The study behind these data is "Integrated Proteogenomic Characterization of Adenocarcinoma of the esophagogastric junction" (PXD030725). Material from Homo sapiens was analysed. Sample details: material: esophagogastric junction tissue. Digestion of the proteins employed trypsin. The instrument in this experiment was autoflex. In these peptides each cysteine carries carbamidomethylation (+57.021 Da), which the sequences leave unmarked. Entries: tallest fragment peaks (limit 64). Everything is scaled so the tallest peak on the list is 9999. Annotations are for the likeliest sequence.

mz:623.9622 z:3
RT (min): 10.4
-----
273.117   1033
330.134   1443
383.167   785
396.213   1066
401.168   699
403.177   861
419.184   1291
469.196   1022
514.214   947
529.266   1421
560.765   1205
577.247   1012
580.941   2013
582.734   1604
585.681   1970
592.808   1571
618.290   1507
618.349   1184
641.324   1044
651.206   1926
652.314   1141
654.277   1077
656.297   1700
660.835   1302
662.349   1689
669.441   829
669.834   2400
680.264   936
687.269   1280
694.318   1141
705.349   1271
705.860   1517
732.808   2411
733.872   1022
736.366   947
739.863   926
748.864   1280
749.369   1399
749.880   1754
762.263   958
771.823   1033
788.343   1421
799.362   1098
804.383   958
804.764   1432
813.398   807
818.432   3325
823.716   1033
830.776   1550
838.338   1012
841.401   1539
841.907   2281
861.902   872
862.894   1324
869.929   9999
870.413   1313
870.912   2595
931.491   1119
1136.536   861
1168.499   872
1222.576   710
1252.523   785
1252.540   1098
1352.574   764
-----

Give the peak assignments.
273.12 is internal GQS, 514.21 is b6-H2O, 582.73 is b12-NH3++, 592.81 is y10++, 618.29 is precursor-NH3+++, 618.35 is y5, 641.32 is y11++, 660.84 is y12-H2O++, 669.83 is y12++, 705.35 is y13++, 732.81 is b15-H2O++, 739.86 is y14-H2O++, 748.86 is y14++, 749.37 is y14++ 13C, 804.38 is y15-NH3++, 818.43 is y7, 841.40 is y16++, 841.91 is y16++ 13C, 869.93 is y17++, 1252.54 is b13

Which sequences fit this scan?
#1 MGGQSAGPQHTEAETIQK (confidence 0.99)

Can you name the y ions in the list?
y5, y7, y10, y11, y12, y13, y14, y16 and y17.

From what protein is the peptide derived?
General vesicular transport factor p115 (USO1, O60763), residues 8 to 25.

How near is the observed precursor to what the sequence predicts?
theoretical_mz=623.9635; error=-2.1 ppm.

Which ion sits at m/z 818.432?
The signal at m/z 818.432 is annotated y7: the last 7 residues (EAETIQK), charge 1+.